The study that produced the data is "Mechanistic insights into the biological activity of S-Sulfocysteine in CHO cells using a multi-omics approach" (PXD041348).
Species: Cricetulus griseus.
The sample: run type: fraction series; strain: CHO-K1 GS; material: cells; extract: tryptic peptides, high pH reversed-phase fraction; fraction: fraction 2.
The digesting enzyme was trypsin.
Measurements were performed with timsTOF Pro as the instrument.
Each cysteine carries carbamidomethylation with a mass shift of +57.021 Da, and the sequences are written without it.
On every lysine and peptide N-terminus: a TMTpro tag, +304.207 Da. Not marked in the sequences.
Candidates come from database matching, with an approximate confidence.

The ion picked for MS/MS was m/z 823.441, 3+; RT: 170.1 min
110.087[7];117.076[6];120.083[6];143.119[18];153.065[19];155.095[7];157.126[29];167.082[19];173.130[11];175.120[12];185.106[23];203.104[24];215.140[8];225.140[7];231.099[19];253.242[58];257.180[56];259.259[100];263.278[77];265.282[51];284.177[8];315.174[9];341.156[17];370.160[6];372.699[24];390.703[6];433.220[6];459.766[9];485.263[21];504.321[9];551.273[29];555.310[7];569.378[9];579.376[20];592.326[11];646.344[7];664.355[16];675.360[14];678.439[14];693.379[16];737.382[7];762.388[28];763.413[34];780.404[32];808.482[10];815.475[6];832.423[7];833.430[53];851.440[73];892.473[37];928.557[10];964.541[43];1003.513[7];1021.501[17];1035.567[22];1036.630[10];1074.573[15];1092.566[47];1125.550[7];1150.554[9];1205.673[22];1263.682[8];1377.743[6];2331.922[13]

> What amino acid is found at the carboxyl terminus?
Arginine, i.e. R.

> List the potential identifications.
1. SEATSALAGLLEEEVLSTTSR | 0.99

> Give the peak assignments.
175.120 (y1) | 485.263 (int LLEE) | 551.273 (y5) | 592.326 (b3) | 646.344 (y6-18) | 664.355 (y6) | 675.360 (b4-18) | 693.379 (b4) | 762.388 (b5-18) | 780.404 (b5) | 833.430 (b6-18) | 851.440 (b6) | 892.473 (y8) | 964.541 (b7) | 1003.513 (y9-18) | 1021.501 (y9) | 1035.567 (b8) | 1074.573 (b9-18) | 1092.566 (b9) | 1150.554 (y10) | 1205.673 (b10)

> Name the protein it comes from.
WD repeat-containing protein 35 (A0A8C2LLH4), residues 998 to 1018 (other genes whose proteins hold it: 3).

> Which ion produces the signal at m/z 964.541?
That's b7 at m/z 964.541, in other words the first 7 residues (SEATSAL), charge 1+.